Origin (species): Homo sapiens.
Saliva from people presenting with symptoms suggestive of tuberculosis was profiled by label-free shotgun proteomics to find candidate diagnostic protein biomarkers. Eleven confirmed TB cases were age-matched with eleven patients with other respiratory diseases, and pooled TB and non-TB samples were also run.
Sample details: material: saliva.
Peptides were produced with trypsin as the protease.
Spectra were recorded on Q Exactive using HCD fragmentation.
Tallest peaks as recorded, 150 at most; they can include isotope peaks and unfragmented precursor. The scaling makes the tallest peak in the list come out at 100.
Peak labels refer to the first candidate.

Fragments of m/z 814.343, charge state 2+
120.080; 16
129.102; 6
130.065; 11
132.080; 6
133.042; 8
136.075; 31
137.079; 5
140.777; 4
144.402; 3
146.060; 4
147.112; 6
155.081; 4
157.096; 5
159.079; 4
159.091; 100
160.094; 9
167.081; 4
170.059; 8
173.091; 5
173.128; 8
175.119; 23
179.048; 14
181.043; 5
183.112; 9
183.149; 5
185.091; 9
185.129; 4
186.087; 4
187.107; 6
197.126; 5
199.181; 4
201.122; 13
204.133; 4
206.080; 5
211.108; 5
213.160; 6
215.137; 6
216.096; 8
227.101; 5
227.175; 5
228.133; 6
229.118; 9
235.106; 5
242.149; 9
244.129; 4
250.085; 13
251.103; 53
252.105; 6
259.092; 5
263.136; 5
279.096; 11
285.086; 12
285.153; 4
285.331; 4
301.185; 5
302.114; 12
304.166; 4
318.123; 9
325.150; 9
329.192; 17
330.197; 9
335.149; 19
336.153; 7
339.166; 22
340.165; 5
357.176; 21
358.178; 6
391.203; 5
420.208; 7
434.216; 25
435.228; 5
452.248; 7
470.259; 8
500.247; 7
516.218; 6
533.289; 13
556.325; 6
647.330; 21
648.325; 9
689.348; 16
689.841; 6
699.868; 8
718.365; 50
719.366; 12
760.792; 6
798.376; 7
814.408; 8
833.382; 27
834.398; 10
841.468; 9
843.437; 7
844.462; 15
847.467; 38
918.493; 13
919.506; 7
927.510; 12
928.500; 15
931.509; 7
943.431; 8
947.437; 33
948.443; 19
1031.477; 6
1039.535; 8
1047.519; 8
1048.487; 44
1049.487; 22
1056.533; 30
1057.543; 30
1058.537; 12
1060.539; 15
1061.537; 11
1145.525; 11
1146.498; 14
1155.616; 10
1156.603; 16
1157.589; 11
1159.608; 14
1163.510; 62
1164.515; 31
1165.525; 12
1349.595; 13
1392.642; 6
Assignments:
- 175.119: y1+
- 335.149: y2+
- 434.216: y3+
- 533.289: y4+
- 647.330: y5+
- 718.365: y6+
- 833.382: y7+
- 947.437: y8+
- 1048.487: y9+
- 1163.510: y10+
- 1349.595: y11+
- 279.096: b2+
- 318.123: y2-NH3+
- 1146.498: y10-NH3+
- 251.103: a2+
- 186.087: int AN
- 216.096: int TN
- 285.153: int ANV
- 302.114: int WD
- 133.042: imm(C(cam))
- 136.075: imm(Y)
- 159.091: imm(W)
- 137.079: imm(Y) isotope
- 160.094: imm(W) isotope
- 252.105: a2+ isotope
- 336.153: y2+ isotope
- 719.366: y6+ isotope
- 948.443: y8+ isotope
- 1049.487: y9+ isotope
- 1164.515: y10+ isotope
- 1165.525: y10+ 2nd isotope
Best hit: DYWDTNDANVVC[+57.0215]R
Confidence: 0.99
Next best: none found
Modified residues: carbamidomethylation on C12; Elemental formula: C68H98N20O25S; Theoretical neutral mass: 1626.6733 Da; Matched intensity: 46%; Cleavages seen: 11 of 12; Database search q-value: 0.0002; Protein match: Scavenger receptor cysteine-rich domain-containing protein DMBT1 (DMBT1, Q9UGM3); Organism: Homo sapiens; Observed mass: 1626.671 Da; Order not shown by the fragments: D1-Y2